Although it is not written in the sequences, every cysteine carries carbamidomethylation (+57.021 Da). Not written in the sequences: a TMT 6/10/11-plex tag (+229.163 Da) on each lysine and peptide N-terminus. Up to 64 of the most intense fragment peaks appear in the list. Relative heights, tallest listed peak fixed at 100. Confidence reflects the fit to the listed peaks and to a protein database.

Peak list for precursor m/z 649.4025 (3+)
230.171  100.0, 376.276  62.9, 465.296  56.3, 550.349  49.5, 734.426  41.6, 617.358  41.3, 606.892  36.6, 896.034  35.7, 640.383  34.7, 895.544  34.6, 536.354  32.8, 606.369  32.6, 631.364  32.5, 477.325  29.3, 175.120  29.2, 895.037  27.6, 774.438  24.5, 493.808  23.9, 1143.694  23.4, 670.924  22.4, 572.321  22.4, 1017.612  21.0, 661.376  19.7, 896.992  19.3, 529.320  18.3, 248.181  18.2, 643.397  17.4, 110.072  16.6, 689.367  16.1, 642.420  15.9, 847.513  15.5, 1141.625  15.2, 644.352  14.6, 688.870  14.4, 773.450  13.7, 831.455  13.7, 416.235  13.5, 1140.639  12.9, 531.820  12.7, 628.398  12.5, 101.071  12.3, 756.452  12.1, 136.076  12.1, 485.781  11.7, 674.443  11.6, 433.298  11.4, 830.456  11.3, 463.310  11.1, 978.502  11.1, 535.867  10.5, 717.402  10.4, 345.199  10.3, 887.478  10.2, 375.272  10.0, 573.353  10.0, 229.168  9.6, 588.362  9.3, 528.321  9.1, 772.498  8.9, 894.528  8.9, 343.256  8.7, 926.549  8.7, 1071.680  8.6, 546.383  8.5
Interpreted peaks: 376.276 (y1+ +K); 477.325 (y2+ +T); 606.369 (y3+ +E); 734.426 (y4+ +Q); 847.513 (y5+ +I); 1017.612 (y7+ +GL); 465.296 (b4++); 493.808 (b5++ +G); 550.349 (b6++ +L); 606.892 (b7++ +I); 670.924 (b8++ +Q); 588.362 (y3-H2O+); 717.402 (y4-NH3+); 643.397 (p-H2O+++); 101.071 (imm. Q); 230.171 (intact tag)
Hits:
1. KQVDGLIQETK	almost certain, 99%
Mods: only the fixed ones
Precursor error: +2.1 ppm
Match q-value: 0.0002
Residues whose order the peaks leave open: K1-D4

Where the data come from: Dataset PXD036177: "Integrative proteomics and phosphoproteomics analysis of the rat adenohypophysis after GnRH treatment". The sample derives from Rattus norvegicus. Recorded for this sample: material: adenohypophysis; multiplexed conditions: negative control and GnRH (gonadorelin) treated. Cleaved with trypsin. Setup: Q Exactive HF, HCD.